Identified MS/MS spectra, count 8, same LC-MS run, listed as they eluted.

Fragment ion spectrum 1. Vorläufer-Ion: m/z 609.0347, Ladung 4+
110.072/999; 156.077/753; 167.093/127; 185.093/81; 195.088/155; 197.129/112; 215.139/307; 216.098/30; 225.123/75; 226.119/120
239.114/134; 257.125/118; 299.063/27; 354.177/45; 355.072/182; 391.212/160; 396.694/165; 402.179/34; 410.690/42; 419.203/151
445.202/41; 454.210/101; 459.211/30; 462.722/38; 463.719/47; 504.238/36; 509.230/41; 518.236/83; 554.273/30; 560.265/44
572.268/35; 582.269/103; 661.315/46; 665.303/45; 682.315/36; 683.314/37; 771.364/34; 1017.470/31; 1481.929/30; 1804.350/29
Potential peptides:
  ELGHYTHSQPQQTHQTTTTTH (fairly high, 90%)
PTMs: none; Precursor mass error: -0.3 ppm; Bond coverage: 6 of 20
Explained peaks:
  110.072 Imm-H
  156.077 y1
  215.139 a2
  195.088 internal-GH
  419.203 b4-H2O
  239.114 y2-H2O
  167.093 internal-GH-CO
  226.119 internal-QP
  257.125 y2
  582.269 b5-H2O
  454.210 b8-H2O^2+
  518.236 b9-H2O^2+
  225.123 b2-H2O
  463.719 y8^2+
  661.315 y6
  354.177 internal-QPQ
  560.265 y5
  410.690 b7-H2O^2+
  683.314 b6-H2O
  682.315 y12-NH3^2+
  771.364 y7-H2O
  402.179 internal-HYT
  216.098 internal-SQ
  459.211 y4

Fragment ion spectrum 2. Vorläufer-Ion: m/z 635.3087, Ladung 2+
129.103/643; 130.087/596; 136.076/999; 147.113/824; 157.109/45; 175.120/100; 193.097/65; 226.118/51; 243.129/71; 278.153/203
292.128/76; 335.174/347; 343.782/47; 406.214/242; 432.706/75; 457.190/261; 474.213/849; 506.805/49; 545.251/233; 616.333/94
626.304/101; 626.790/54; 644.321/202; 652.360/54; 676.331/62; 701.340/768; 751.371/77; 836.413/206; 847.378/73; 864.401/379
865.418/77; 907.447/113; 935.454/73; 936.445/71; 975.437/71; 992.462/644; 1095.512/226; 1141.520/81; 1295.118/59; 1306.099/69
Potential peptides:
  RMADAVGYAGMK (high, 99%)
PTMs: none; Precursor mass error: +1.8 ppm; Bond coverage: 8 of 11
Explained peaks:
  136.076 Imm-Y
  474.213 b4
  147.113 y1
  701.340 b7
  992.462 b10
  129.103 y1-H2O
  130.087 y1-NH3
  864.401 b8
  335.174 y3
  457.190 b4-NH3
  406.214 y4
  545.251 b5
  1095.512 y11-H2O
  836.413 a8
  278.153 y2
  644.321 b6
  907.447 a9
  626.304 y6
  292.128 internal-GYA
  432.706 b8^2+
  935.454 b9
  847.378 b8-NH3
  975.437 b10-NH3
  626.790 p-NH3^2+

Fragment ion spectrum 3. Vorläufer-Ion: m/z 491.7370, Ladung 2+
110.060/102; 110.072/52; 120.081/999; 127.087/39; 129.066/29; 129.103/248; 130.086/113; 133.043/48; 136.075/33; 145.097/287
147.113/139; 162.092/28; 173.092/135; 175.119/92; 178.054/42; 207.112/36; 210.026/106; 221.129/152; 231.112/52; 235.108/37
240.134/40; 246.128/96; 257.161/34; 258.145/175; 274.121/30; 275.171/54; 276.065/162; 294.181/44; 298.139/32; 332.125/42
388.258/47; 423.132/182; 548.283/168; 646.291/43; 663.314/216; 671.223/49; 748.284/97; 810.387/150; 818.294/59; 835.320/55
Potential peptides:
  ATFDC(+57.02)LQK (high, 99%)
PTMs: carbamidomethylation on C5; Precursor mass error: +0.5 ppm; Bond coverage: 6 of 7
Explained peaks:
  120.081 Imm-F
  145.097 a2
  129.103 y1-H2O
  663.314 y5
  423.132 internal-FDC(+57.02)
  258.145 y2-NH3
  548.283 y4
  276.065 internal-DC(+57.02)
  810.387 y6
  147.113 y1
  173.092 b2
  130.086 y1-NH3
  246.128 internal-C(+57.02)L-CO
  275.171 y2
  133.043 Imm-C(cam)
  388.258 y3
  646.291 y5-NH3
  257.161 y2-H2O
  274.121 internal-C(+57.02)L

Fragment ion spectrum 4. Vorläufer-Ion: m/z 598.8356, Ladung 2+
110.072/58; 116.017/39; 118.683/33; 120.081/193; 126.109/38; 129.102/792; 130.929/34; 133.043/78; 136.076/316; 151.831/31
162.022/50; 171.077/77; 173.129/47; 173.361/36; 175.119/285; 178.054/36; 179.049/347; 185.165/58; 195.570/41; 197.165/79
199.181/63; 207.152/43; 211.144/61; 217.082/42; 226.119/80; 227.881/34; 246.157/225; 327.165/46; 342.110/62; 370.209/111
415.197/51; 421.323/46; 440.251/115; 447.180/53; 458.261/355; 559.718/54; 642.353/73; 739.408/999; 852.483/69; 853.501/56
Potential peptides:
  TDKLPPLGEAR (high, 99%)
PTMs: none; Precursor mass error: +0.5 ppm; Bond coverage: 5 of 10
Explained peaks:
  739.408 y7
  458.261 b4
  175.119 y1
  246.157 y2
  440.251 b4-H2O
  370.209 y7^2+
  642.353 y6
  211.144 internal-LP
  415.197 y4-NH3
  327.165 b3-H2O
  217.082 b2

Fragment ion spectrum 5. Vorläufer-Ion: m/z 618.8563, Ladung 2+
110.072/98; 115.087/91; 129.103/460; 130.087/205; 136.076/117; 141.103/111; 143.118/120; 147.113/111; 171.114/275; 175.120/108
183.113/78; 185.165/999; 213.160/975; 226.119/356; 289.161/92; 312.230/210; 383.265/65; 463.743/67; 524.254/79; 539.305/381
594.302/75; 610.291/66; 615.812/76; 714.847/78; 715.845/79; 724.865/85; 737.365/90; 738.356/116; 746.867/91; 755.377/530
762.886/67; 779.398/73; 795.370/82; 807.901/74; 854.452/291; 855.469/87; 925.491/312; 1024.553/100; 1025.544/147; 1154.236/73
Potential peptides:
  VLVAVSEHINR (high, 99%)
PTMs: none; Precursor mass error: -0.5 ppm; Bond coverage: 7 of 10
Explained peaks:
  185.165 a2
  213.160 b2
  755.377 y6
  539.305 y4
  925.491 y8
  854.452 y7
  171.114 internal-VA
  312.230 b3
  143.118 internal-VA-CO
  738.356 y6-NH3
  175.120 y1
  1024.553 y9
  110.072 Imm-H
  289.161 y2
  737.365 y6-H2O
  383.265 b4

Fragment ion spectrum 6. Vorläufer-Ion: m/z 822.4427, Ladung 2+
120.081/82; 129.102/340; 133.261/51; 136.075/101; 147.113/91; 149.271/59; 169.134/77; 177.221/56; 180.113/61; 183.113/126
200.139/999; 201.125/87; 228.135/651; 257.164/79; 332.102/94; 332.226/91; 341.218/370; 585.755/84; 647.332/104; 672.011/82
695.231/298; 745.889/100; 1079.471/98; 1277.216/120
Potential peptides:
  NLIC(+57.02)NGLVLAEDGKK (fairly high, 90%)
PTMs: carbamidomethylation on C4; Precursor mass error: -0.2 ppm; Bond coverage: 5 of 14
Explained peaks:
  200.139 a2
  228.135 b2
  341.218 b3
  129.102 y1-H2O
  647.332 y6
  332.102 internal-C(+57.02)NG
  332.226 y3
  147.113 y1

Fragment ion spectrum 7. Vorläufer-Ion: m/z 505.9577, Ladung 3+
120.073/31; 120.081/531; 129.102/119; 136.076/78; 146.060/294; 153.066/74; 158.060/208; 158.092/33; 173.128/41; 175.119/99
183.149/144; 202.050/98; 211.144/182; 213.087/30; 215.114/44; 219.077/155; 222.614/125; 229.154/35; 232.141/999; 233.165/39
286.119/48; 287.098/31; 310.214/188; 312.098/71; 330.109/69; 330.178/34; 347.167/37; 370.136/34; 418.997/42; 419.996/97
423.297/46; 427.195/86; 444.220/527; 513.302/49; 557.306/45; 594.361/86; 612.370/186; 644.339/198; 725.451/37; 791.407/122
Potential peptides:
  SSKPIVLFSIPDGR (high, 99%)
PTMs: none; Precursor mass error: +3.7 ppm; Bond coverage: 9 of 13
Explained peaks:
  232.141 y2
  120.081 Imm-F
  444.220 y4
  644.339 y6
  310.214 internal-PIV
  612.370 b6
  211.144 internal-PI
  183.149 internal-PI-CO
  222.614 y4^2+
  791.407 y7
  175.119 y1
  427.195 y4-NH3
  594.361 b6-H2O
  513.302 b5
  423.297 internal-PIVL
  557.306 y5
  215.114 y2-NH3
  347.167 y3
  725.451 b7
  158.092 y1-NH3
  213.087 internal-PD

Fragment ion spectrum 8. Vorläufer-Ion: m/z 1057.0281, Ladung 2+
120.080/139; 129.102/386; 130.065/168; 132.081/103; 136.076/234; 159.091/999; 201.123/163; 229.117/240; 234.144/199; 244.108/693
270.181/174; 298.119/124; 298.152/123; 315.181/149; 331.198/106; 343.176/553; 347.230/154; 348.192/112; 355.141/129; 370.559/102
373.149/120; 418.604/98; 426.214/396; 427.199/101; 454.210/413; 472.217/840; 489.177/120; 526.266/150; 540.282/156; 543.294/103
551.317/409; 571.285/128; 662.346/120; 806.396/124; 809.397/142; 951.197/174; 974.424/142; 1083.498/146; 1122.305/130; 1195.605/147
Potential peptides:
  VEWGVLYALASDEEGFLSK (fairly high, 90%)
PTMs: none; Precursor mass error: +0.1 ppm; Bond coverage: 7 of 18
Explained peaks:
  159.091 Imm-W
  472.217 b4
  244.108 internal-WG
  343.176 internal-WGV
  454.210 b4-H2O
  551.317 y5
  129.102 y1-H2O
  229.117 b2
  136.076 Imm-Y
  234.144 y2
  270.181 internal-GVL
  201.123 a2
  347.230 y3
  809.397 y7
  120.080 Imm-F
  355.141 internal-EWG-H2O
  571.285 b5
  662.346 y6-H2O
  373.149 internal-EWG
  348.192 internal-LYA
  543.294 a5

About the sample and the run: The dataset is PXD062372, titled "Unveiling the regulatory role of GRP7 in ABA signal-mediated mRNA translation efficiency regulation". Derived from Arabidopsis thaliana. The study examines how abscisic acid signalling regulates mRNA translation efficiency in Arabidopsis through the RNA-binding proteins GRP7 and GRP8. In this proteomics part, FLAG-tagged ribosomal protein eL18 was immunoprecipitated from transgenic seedlings to identify ribosome-associated proteins, with wild-type Col-0 seedlings as the negative control. The sample: material: seedlings, 3 days old; strain: Col-0; genotype: wild type (no FLAG tag); extract: anti-FLAG immunoprecipitate; method: in-gel digest, nanoLC-MS/MS Q Exactive. Peptides were generated by digestion with trypsin. Fragment ions were generated by HCD.